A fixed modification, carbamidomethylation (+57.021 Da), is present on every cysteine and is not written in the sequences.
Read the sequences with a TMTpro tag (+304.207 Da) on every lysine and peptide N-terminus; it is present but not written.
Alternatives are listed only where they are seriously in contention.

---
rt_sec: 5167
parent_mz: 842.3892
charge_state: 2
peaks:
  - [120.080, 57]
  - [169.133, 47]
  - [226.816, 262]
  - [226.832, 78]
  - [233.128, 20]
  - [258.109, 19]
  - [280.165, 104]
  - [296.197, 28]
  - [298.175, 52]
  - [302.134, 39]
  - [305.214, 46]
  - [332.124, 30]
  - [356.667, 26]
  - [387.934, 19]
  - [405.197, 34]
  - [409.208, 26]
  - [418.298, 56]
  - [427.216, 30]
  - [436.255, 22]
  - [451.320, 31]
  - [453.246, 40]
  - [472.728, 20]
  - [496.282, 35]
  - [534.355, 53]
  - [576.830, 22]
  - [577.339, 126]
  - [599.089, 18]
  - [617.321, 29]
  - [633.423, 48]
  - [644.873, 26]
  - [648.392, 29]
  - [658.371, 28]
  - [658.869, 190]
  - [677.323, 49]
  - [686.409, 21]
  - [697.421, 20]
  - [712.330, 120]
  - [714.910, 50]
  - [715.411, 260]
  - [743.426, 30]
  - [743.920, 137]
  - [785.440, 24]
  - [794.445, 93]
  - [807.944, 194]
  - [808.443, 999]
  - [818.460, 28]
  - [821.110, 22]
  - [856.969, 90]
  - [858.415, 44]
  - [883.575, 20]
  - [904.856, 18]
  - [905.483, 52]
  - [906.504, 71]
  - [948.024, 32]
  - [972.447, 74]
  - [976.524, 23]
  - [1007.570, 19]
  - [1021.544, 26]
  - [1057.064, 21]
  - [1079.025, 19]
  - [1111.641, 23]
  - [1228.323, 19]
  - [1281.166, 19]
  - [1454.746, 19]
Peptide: MM[Oxidation]EPYFAVDNF
Confidence: moderate
Lower-ranked matches: M[Oxidation]MEPYFAVDNF [very weak]
Positional isomers that this scan does not fully resolve.
From protein: Putative lysophosphatidic acid acyltransferase (Bd1844, Q6MM04) | Protein positions: 235-245 | Species: Bdellovibrio bacteriovorus | Precursor neutral mass: 1682.764 Da
Ion assignments, taking the likeliest candidate:
* 120.080 = imm F
* 305.214 = whole tag
* 436.255 = b1
* 712.330 = b3
* 972.447 = b5

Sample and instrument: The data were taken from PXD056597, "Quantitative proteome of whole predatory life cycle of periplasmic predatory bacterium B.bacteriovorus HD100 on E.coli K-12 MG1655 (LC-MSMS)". Sample species: Bdellovibrio bacteriovorus HD100. The sample: strain: HD100 and K-12 MG1655; material: cell pellet; genotype: wild type; medium: Ca/HEPES buffer. Protease: trypsin. Measurements were performed with Orbitrap Fusion Lumos as the instrument.